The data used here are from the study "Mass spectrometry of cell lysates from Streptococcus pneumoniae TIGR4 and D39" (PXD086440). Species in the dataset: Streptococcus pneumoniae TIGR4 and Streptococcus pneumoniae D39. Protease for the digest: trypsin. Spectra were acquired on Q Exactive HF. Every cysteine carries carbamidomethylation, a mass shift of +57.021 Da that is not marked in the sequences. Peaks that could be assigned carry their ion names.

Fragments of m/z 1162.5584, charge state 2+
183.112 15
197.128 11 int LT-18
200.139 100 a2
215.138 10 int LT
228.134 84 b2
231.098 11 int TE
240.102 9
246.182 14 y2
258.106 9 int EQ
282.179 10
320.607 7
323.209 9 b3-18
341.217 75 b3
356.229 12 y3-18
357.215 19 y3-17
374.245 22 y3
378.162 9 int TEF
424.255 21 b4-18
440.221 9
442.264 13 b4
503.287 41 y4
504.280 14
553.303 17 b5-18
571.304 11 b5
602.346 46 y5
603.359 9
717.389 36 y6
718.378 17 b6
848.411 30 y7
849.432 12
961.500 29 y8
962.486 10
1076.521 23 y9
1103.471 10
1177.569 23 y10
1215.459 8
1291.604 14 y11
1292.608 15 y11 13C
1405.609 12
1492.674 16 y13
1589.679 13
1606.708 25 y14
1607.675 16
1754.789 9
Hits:
1. NLLTEFNSNNTDLMDVEQVK	99%
Modified residues: none
Calculated monoisotopic mass: 2323.1002 Da
Protein match: UDP-glucose 4-epimerase (cap4J, A0A0H2UNF8)
Protein's organism: Streptococcus pneumoniae
Measured neutral mass: 2323.102 Da